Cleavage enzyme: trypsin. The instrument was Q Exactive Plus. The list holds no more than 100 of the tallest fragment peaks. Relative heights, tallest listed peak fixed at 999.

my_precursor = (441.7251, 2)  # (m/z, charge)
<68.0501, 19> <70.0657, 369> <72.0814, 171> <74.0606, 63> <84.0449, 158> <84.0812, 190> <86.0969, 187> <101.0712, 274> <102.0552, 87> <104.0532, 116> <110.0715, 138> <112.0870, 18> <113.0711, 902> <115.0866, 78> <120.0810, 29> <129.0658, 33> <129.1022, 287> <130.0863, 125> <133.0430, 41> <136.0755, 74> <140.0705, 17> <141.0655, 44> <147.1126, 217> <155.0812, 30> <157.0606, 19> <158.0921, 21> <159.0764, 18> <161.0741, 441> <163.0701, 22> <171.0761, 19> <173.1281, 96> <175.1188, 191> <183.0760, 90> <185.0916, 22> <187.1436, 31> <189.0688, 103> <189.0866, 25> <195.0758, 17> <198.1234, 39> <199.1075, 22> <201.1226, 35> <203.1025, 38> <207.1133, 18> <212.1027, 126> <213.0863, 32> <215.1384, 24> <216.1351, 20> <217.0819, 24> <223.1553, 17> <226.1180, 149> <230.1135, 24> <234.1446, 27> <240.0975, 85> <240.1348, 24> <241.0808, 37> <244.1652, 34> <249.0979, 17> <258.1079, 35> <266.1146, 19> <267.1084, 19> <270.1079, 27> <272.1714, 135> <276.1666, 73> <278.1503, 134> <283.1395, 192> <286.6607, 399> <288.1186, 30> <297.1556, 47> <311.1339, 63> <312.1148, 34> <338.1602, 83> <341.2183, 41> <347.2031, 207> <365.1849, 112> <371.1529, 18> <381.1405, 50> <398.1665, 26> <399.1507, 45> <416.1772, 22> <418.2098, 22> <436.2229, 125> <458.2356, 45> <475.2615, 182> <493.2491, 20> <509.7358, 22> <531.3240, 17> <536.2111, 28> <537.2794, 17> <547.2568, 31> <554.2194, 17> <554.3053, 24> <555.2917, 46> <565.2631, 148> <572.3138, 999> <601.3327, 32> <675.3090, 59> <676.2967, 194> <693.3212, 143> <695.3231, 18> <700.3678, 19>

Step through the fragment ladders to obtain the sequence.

For precursor m/z 441.7251 and charge 2+: neutral mass 881.436 Da.

y ions read from the C-terminal end; the starting point is water plus a proton (19.018):
y1 175.1188: +156.1010 = R
y2 276.1666: +101.0478 = T
y3 347.2031: +71.0365 = A
y4 475.2615: +128.0584 = Q
y5 572.3138: +97.0523 = P
y? 700.3678: +128.0540 = a gap that could be Q, or A + G
Step from the last y ion to MH+: 182.08 = residues left unassigned

The b series goes from the N-terminus, and its starting value is a proton (1.007):
b? 183.0760: +182.0687 = residues left unassigned
b? 240.0975: +57.0215 = G
b? 311.1339: +71.0364 = A

Putting the steps together: [182.0687 Da]GAPQATR. This is not a full sequence.

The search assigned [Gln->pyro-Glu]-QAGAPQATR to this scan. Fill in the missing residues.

182.0687: [Gln->pyro-Glu]-QA, 182.069 by calculation
Its calculated mass is 881.436 Da, and the precursor gives 881.436.

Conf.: confident, 99%
Annotation:
70.07,Imm-P
74.06,Imm-T
84.04,a1
101.07,Imm-Q
112.09,Imm-R-NH3
155.08,a2
158.09,y1-NH3
175.12,y1
183.08,b2
212.10,a3
226.12,int(GAP)
240.10,b3
276.17,y2
278.15,y5-NH3²⁺
283.14,a4
286.66,y5²⁺
297.16,int(APQ)
311.13,b4
347.20,y3
458.24,y4-NH3
475.26,y4
554.31,y5-H2O
555.29,y5-NH3
572.31,y5
700.37,y7